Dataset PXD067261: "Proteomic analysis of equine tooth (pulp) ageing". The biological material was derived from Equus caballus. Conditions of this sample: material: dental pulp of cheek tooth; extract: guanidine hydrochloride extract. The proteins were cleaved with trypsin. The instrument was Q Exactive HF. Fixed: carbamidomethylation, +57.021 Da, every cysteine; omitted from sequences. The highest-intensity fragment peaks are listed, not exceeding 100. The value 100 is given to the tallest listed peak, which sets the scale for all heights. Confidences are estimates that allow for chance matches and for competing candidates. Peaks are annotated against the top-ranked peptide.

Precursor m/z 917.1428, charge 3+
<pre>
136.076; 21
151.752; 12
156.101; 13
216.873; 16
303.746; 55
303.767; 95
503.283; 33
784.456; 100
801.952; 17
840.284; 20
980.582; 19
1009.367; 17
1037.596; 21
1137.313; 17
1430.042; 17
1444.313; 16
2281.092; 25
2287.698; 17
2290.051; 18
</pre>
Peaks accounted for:
y8	784.456
y5	503.283
Imm-Y	136.076
y11	1037.596
y10	980.582
Call: IVGYFVSGCDPSLM(+15.99)GIGPVPAIN(+0.98)GALK
Est. probability: 40%
Close rivals: IVGYFVSGCDP(+15.99)SLMGIGPVPAIN(+0.98)GALK (confidence 15%)
The doubt is over which residue is modified.
Observed mass: 2748.407 Da